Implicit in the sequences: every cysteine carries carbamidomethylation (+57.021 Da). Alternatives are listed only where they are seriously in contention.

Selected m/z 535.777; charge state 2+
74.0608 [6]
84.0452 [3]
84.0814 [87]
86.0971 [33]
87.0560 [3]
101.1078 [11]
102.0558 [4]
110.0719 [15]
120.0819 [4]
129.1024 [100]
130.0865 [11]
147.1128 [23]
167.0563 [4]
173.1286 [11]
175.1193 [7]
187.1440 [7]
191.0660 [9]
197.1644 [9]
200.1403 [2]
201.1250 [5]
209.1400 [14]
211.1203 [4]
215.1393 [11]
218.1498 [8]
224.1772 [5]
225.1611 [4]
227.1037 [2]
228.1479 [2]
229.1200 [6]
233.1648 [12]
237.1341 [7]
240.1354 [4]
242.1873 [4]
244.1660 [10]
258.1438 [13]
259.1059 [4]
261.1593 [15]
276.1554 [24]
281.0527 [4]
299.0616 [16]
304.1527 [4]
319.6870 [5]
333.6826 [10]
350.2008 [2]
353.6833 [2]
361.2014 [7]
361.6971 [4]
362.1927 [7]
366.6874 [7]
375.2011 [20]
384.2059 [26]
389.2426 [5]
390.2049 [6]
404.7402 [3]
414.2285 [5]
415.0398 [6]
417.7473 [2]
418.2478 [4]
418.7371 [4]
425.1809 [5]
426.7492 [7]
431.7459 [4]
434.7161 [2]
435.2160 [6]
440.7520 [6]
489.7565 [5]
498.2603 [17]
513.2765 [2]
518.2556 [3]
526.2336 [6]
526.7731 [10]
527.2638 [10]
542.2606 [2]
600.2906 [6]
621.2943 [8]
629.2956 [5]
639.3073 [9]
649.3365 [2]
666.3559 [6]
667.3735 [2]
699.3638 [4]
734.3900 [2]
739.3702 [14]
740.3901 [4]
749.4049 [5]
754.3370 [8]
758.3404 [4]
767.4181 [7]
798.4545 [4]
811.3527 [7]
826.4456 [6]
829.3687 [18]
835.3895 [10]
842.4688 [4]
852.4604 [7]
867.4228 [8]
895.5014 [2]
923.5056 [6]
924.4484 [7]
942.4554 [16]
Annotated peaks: [(74.0608, "imm(T)"), (84.0452, "imm(E-18)"), (84.0814, "imm(K-17)"), (86.0971, "imm(L/I)"), (101.1078, "a1"), (102.0558, "imm(E)"), (110.0719, "imm(H)"), (191.0660, "y2"), (224.1772, "b2-18"), (225.1611, "b2-17"), (242.1873, "b2"), (304.1527, "y3"), (333.6826, "b6^2"), (375.2011, "b7-18^2"), (384.2059, "b7^2"), (425.1809, "AESH internal"), (431.7459, "b8-18^2"), (440.7520, "b8^2"), (489.7565, "b9-17^2"), (498.2603, "b9^2"), (526.7731, "prec-18^2"), (527.2638, "prec-17^2"), (542.2606, "y5"), (629.2956, "y6"), (649.3365, "b6-17"), (666.3559, "b6"), (749.4049, "b7-18"), (758.3404, "y7"), (767.4181, "b7"), (811.3527, "y8-18"), (829.3687, "y8"), (924.4484, "y9-18"), (942.4554, "y9")]
Putative peptide: KLAESHTLDG 99%
PTMs: none
Elemental formula: C45H75N13O17
Intensity explained: 41%
Backbone bonds with an ion: 9 of 9
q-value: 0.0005
Protein match: LysR family transcriptional regulator (EHO51_01440, A0A3G8MB57)
Location: 290-299
Order taken from the database: none

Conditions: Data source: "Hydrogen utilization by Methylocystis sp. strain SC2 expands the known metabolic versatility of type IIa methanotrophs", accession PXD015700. Species sampled: Methylocystis hydrogenophila. Experimental condition: strain: SC2; material: cells. Protease used: trypsin. Spectra from Q Exactive.